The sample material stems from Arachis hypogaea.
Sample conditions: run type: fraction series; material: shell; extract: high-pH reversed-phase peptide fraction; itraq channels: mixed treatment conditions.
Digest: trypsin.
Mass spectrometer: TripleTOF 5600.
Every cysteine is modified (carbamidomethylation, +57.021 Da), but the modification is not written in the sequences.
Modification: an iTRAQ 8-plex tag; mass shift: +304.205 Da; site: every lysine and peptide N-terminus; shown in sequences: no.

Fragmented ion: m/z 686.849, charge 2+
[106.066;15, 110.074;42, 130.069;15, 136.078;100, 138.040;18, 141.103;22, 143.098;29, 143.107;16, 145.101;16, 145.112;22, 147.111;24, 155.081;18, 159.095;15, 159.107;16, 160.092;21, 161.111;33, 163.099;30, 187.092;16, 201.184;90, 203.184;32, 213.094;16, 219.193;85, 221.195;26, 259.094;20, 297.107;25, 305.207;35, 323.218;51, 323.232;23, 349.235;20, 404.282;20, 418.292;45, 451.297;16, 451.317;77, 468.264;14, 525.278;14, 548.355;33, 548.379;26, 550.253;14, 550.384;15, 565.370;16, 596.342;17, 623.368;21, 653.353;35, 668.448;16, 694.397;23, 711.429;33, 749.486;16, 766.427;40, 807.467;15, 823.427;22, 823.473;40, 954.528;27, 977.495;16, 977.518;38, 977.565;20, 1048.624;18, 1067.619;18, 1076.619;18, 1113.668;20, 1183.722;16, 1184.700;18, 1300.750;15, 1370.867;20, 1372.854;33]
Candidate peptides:
#1 YGAGIGPGVYD, 0.98
Modified residues: only the fixed ones; Formula: C56[13C]7H93N14[15N]O19; Monoisotopic mass: 1371.6977 Da; Matched intensity: 19%; Cleavages seen: 6 of 10; Residues whose order the peaks leave open: Y1-A3, P7-G8, Y10-D11
Explained peaks:
297.107 → y(2)
550.253 → y(5)
596.342 → b(3)
653.353 → b(4)
766.427 → b(5)
823.473 → b(6)
977.518 → b(8)
1076.619 → b(9)
136.078 → Y immonium